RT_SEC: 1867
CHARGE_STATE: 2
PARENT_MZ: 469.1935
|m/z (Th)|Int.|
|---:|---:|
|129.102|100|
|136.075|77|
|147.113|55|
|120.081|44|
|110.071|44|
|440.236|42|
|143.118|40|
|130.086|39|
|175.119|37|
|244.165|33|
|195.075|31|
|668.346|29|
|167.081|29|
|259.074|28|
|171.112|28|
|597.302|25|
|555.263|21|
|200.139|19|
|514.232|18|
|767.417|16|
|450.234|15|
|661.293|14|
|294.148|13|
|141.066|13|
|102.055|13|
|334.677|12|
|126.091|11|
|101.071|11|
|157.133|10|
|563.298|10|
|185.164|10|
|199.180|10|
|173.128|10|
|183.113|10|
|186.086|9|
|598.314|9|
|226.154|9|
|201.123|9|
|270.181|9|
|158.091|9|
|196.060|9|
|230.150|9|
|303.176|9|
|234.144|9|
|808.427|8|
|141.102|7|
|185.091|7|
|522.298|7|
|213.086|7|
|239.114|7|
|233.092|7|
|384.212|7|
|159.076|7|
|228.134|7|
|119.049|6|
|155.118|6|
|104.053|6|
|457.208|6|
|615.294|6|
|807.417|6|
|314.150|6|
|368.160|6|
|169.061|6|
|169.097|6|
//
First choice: EM[Oxidation]FGYM[Oxidation]K
Certainty: secure, 99%
Molecular formula: C41H60N8O13S2
Monoisotopic mass: 936.3721 Da
Error: +0.3 ppm
Backbone bonds with an ion: 5 of 6
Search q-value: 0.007
Measured neutral mass: 936.372 Da
What each peak is: 147.113: y1 | 294.148: y2 | 457.208: y3 | 514.232: y4 | 661.293: y5 | 129.102: y1-H2O | 130.086: y1-NH3 | 230.150: y2-CH4SO | 450.234: y4-CH4SO | 597.302: y5-CH4SO | 213.086: b2-CH4SO | 259.074: b2-H2O | 102.055: a1 | 368.160: int(FGY) | 104.053: immonium M | 120.081: immonium F | 136.075: immonium Y
Probably co-isolated: GLVLDHGAR (2+, m/z 469.26): 171.112: b2 | 175.119: y1 | 270.181: b3 | 303.176: y3 | 440.236: y4 | 555.263: y5 | 668.346: y6 | 767.417: y7

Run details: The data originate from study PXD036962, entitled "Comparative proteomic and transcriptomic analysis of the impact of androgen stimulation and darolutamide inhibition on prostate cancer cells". This one is from Homo sapiens. Experimental condition: strain: VCaP; material: prostate cancer cell line. The protease used was trypsin. Spectra were recorded on Q Exactive Plus using HCD fragmentation.